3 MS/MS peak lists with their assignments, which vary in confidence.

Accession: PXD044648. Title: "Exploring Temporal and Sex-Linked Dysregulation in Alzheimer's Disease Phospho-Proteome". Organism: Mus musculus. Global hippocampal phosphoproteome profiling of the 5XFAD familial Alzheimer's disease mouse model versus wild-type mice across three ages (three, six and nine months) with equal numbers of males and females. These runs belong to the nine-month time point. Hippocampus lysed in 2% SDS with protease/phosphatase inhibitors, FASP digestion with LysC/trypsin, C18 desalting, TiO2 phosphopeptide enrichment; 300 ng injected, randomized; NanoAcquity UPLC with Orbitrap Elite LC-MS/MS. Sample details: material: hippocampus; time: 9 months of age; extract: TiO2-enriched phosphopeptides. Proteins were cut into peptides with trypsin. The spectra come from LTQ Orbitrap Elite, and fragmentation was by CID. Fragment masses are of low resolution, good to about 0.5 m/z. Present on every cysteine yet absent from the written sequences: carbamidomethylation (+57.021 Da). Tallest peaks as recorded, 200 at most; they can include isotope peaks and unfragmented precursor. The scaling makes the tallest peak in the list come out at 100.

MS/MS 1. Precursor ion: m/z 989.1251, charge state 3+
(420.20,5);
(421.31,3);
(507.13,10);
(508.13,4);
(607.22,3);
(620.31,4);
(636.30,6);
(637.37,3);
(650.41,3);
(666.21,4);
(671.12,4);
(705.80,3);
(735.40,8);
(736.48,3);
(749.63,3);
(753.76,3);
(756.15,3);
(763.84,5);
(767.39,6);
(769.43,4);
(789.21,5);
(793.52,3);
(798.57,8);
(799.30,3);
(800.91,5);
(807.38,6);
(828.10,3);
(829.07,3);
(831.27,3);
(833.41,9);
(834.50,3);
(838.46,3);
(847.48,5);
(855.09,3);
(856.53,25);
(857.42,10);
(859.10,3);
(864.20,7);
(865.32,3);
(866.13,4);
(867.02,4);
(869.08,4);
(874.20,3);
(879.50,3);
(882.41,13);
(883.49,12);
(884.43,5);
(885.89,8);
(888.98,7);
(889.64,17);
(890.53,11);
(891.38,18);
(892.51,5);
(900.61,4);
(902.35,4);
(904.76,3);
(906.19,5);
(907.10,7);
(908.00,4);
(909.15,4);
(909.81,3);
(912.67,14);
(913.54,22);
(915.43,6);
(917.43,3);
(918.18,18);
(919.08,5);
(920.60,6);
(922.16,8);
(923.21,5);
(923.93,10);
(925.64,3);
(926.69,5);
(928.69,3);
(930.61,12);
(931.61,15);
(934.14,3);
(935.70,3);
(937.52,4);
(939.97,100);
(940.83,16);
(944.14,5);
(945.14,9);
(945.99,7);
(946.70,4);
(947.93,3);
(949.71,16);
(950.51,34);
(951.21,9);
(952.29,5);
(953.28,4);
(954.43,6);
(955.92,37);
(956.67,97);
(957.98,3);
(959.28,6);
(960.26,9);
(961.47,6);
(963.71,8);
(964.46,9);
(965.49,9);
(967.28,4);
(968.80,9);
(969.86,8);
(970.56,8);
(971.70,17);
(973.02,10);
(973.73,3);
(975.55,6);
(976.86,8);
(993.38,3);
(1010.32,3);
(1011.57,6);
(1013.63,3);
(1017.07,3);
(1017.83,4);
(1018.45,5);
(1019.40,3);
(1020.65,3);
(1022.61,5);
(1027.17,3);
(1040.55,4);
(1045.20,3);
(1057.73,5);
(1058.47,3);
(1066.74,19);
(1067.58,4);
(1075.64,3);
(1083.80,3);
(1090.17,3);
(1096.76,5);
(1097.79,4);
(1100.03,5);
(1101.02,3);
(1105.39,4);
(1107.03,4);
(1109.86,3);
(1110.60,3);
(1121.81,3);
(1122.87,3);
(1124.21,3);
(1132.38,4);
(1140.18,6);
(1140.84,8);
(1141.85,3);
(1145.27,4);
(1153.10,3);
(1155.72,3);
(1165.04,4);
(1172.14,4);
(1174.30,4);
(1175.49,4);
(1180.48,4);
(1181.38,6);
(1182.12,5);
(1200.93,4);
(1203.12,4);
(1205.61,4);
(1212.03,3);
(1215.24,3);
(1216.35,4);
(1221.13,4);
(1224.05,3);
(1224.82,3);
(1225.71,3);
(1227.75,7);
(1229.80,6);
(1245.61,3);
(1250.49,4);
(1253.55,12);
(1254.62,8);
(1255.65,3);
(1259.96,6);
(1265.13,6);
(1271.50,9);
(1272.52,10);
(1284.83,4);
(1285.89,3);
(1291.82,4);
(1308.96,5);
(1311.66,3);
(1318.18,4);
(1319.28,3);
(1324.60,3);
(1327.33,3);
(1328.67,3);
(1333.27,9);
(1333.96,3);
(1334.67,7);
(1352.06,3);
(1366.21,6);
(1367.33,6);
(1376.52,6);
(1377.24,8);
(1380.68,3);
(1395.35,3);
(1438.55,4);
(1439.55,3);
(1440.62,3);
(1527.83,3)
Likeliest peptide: VLSPLRS(+79.97)PPLLGSES(+79.97)PYEDFLSADSK via the M+1 peak [about even, 40%]; or VLS(+79.97)PLRSPPLLGSES(+79.97)PYEDFLSADSK via the M+1 peak [about even, 40%]; or VLSPLRS(+79.97)PPLLGS(+79.97)ESPYEDFLSADSK via the M+1 peak [less likely, 5%]; or VLS(+79.97)PLRSPPLLGS(+79.97)ESPYEDFLSADSK via the M+1 peak [less likely, 5%]
Ions assigned (top candidate): 420.20 (y4), 507.13 (y5), 508.13 (y5 13C), 620.31 (y6), 735.40 (b7-H3PO4 or y13-H3PO4(2+)), 767.39 (y7), 833.41 (b7), 834.50 (b7 13C), 856.53 (y15(2+)), 882.41 (y8), 918.18 (y24(3+)), 930.61 (b8), 1066.74 (y19(2+)), 1253.55 (b11 or y11-H2O), 1271.50 (y11), 1333.27 (y23(2+)), 1438.55 (y12), 1439.55 (y12 13C)

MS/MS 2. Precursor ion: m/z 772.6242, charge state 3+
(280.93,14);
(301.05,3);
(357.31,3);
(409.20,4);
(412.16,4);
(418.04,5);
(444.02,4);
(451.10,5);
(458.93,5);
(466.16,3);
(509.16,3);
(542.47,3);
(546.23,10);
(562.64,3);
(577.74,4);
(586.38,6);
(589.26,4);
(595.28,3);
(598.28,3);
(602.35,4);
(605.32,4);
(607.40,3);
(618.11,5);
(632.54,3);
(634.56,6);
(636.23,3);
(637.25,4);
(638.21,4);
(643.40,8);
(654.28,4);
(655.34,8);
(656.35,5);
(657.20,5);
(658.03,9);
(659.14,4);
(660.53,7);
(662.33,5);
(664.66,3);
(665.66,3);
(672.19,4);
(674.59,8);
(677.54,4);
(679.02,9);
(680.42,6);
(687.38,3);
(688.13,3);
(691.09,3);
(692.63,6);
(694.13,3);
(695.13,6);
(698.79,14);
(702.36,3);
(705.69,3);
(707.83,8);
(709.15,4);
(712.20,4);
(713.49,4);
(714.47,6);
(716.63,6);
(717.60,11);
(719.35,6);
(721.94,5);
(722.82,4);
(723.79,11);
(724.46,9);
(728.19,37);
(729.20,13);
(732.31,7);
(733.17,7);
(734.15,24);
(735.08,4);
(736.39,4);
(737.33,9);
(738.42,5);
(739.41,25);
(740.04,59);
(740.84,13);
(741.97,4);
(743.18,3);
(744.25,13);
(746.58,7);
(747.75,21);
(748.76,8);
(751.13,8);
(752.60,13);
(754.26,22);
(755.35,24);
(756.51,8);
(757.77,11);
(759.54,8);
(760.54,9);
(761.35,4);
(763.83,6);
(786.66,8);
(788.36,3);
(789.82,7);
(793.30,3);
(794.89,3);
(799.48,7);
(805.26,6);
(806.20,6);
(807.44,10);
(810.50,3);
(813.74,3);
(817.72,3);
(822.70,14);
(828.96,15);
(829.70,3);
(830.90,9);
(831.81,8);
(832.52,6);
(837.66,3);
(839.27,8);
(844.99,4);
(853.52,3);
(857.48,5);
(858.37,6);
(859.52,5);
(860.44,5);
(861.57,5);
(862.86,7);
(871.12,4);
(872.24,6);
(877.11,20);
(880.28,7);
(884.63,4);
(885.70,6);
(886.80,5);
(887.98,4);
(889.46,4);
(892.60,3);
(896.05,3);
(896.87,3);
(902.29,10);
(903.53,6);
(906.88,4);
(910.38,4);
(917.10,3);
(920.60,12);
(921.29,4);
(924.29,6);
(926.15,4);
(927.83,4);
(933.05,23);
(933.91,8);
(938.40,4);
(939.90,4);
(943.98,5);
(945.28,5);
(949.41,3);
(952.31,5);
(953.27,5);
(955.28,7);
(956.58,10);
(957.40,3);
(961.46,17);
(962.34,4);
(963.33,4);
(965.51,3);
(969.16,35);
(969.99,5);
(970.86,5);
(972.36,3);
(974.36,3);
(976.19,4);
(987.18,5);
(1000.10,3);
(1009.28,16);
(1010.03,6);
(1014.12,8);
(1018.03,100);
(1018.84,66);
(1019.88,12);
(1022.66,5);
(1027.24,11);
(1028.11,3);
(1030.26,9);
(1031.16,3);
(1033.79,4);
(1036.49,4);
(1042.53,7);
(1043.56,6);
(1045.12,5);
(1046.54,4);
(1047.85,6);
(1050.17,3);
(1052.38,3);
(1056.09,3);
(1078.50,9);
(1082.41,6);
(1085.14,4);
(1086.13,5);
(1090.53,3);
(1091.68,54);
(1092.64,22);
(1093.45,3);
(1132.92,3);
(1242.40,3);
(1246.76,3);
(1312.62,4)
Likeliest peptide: AEAKEESEES(+79.97)DEDMGFGLFD via the M+1 peak [about even, 40%]; or AEAKEES(+79.97)EESDEDMGFGLFD via the M+1 peak [less likely, 35%]
Ions assigned (top candidate): 280.93 (y2), 598.28 (y5), 655.34 (y6), 698.79 (b12-H2O(2+)), 728.19 (b7-NH3 or b19(3+)), 740.04 (precursor-H3PO4(3+)), 830.90 (b14(2+)), 933.05 (b16(2+)), 961.46 (b17(2+)), 969.16 (b18-H3PO4(2+)), 1018.03 (b18(2+)), 1030.26 (y9), 1031.16 (y9 13C), 1091.68 (b19(2+))

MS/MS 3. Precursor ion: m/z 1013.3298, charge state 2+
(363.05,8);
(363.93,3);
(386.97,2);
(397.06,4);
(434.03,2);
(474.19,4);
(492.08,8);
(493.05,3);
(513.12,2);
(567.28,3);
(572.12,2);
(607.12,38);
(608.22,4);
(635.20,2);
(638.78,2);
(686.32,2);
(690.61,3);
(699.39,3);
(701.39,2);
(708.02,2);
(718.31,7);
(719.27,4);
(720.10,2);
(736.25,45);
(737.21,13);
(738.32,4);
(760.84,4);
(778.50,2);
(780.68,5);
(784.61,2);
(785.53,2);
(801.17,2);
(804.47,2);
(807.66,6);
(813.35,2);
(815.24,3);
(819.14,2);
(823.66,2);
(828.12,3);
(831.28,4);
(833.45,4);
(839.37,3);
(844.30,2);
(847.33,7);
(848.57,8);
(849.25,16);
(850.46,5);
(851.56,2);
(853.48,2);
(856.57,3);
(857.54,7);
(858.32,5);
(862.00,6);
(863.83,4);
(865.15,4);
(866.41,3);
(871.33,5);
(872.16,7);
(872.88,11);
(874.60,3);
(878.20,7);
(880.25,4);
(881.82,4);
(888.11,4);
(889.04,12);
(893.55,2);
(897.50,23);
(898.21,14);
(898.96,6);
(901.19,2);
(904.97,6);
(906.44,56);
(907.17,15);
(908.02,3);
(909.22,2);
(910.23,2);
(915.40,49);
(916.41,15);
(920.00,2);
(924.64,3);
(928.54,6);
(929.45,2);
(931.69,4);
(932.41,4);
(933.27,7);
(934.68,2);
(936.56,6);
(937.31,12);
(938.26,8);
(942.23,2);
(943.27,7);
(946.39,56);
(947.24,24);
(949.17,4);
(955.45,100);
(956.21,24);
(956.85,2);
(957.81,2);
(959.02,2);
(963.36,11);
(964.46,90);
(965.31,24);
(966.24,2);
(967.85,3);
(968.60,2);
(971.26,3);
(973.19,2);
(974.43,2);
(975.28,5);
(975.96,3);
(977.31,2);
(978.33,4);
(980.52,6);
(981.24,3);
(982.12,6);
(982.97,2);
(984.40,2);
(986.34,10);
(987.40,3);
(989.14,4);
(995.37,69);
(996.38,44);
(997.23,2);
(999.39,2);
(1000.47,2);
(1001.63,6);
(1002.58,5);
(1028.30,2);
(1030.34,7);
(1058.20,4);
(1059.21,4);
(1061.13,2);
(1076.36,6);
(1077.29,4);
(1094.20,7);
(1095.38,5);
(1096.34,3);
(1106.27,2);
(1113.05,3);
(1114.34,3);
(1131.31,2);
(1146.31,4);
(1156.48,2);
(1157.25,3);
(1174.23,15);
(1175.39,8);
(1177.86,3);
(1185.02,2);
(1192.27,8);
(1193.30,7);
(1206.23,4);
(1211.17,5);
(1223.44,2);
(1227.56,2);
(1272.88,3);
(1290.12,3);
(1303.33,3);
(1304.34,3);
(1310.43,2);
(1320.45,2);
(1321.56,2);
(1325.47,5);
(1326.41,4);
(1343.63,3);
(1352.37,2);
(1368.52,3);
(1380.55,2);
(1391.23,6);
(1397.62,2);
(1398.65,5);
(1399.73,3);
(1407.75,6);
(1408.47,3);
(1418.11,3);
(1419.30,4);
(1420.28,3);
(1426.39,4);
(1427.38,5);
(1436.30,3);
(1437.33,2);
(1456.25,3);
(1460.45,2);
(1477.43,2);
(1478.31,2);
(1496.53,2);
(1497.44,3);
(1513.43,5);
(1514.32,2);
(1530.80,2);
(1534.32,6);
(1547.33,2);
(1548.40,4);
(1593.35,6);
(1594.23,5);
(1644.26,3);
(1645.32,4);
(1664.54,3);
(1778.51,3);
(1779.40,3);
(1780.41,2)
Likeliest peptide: ESS(+79.97)EST(+79.97)NTT(+79.97)IEDEDTK [less likely, 20%]; or ES(+79.97)SEST(+79.97)NTT(+79.97)IEDEDTK [less likely, 15%]; or ESS(+79.97)ESTNT(+79.97)T(+79.97)IEDEDTK [less likely, 10%]; or ES(+79.97)SESTNT(+79.97)T(+79.97)IEDEDTK [less likely, 10%]
Ions assigned (top candidate): 363.05 (y3), 363.93 (y3 13C), 492.08 (y4), 493.05 (y4 13C), 513.12 (b4), 572.12 (a5), 607.12 (y5), 608.22 (y5 13C), 736.25 (y6), 737.21 (y6 13C), 849.25 (y7), 878.20 (b7-NH3), 898.21 (b8-H3PO4), 932.41 (y8-H3PO4), 964.46 (precursor-H3PO4(2+)), 1030.34 (y8), 1192.27 (b10-H3PO4), 1193.30 (b10-H3PO4 13C), 1408.47 (y11-H2O), 1419.30 (b11), 1420.28 (b11 13C), 1426.39 (y11), 1427.38 (y11 13C), 1436.30 (b12-H3PO4), 1437.33 (b12-H3PO4 13C), 1513.43 (y12), 1514.32 (y12 13C), 1534.32 (b12), 1778.51 (b14), 1779.40 (b14 13C)